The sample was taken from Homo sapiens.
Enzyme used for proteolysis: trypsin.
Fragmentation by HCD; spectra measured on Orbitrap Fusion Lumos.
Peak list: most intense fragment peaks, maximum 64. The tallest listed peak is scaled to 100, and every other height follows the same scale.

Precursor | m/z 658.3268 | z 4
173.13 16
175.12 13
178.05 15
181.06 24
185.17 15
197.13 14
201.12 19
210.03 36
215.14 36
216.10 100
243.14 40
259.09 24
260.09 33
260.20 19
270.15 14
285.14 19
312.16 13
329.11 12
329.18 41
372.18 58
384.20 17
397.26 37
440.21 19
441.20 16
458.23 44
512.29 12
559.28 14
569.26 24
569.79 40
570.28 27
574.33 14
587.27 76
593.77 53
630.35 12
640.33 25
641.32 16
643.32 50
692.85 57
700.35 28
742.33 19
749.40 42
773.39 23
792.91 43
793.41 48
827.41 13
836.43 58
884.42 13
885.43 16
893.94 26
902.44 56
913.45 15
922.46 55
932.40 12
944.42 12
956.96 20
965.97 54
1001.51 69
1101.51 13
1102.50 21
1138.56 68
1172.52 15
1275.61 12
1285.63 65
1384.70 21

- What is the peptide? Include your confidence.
  SQLEEISGDSSLVFHVENFDHLK (99%)

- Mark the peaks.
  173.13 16 int. IS-CO
175.12 13 ?
178.05 15 ?
181.06 24 ?
185.17 15 ?
197.13 14 ?
201.12 19 int. IS
210.03 36 ?
215.14 36 int. LE-CO
216.10 100 b2+
243.14 40 int. LE
259.09 24 int. EE
260.09 33 int. SGD
260.20 19 y2+
270.15 14 ?
285.14 19 int. FH
312.16 13 b3-NH3+
329.11 12 ?
329.18 41 b3+
372.18 58 int. LEE
384.20 17 int. VFH
397.26 37 y3+
440.21 19 b4-H2O+
441.20 16 b4-NH3+
458.23 44 b4+
512.29 12 y4+
559.28 14 a5+
569.26 24 b5-H2O+
569.79 40 y9++
570.28 27 ?
574.33 14 ?
587.27 76 b5+
593.77 53 ?
630.35 12 ?
640.33 25 ?
641.32 16 ?
643.32 50 y10++
692.85 57 y11++
700.35 28 b6+
742.33 19 ?
749.40 42 y12++
773.39 23 y6+
792.91 43 y13++
793.41 48 y13++ isotope
827.41 13 ?
836.43 58 y14++
884.42 13 y7-H2O+
885.43 16 y15-NH3++
893.94 26 y15++
902.44 56 y7+
913.45 15 y16-H2O++
922.46 55 y16++
932.40 12 ?
944.42 12 ?
956.96 20 y17-H2O++
965.97 54 y17++
1001.51 69 y8+
1101.51 13 ?
1102.50 21 ?
1138.56 68 y9+
1172.52 15 ?
1275.61 12 ?
1285.63 65 y10+
1384.70 21 y11+